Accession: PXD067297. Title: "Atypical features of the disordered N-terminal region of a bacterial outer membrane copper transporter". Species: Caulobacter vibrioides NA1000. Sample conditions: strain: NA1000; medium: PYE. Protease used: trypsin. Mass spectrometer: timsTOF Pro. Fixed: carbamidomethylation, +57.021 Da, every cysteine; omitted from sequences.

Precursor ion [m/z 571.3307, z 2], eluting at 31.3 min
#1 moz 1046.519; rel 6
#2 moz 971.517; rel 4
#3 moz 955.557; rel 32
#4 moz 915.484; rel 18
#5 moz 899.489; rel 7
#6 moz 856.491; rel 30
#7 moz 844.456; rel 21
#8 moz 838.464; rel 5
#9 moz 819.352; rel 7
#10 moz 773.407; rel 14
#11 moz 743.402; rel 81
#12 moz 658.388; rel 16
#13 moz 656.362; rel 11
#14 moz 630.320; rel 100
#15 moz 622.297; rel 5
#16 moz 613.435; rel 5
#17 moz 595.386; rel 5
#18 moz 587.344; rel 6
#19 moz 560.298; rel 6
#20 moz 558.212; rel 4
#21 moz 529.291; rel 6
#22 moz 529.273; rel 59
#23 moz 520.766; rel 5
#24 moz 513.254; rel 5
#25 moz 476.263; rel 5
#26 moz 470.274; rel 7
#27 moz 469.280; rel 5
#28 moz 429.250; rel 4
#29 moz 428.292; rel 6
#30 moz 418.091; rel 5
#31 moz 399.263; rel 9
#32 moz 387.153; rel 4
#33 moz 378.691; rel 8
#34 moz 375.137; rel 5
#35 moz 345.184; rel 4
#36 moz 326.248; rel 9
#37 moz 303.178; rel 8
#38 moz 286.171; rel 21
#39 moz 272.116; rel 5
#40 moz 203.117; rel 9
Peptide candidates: {"SVVLLTPEQR": "99%"}
Modified residues: none
Mass error: -3.0 ppm
Bonds covered: 6 of 9
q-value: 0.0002
Precursor neutral mass: 1140.647 Da
Residues the ladder does not order: S1-V2, P7-E8, Q9-R10
Peak identities: 303.178 (y2), 399.263 (b4), 469.280 (y8-H2O²⁺), 529.273 (y4), 595.386 (b6-H2O), 630.320 (y5), 743.402 (y6), 856.491 (y7), 955.557 (y8)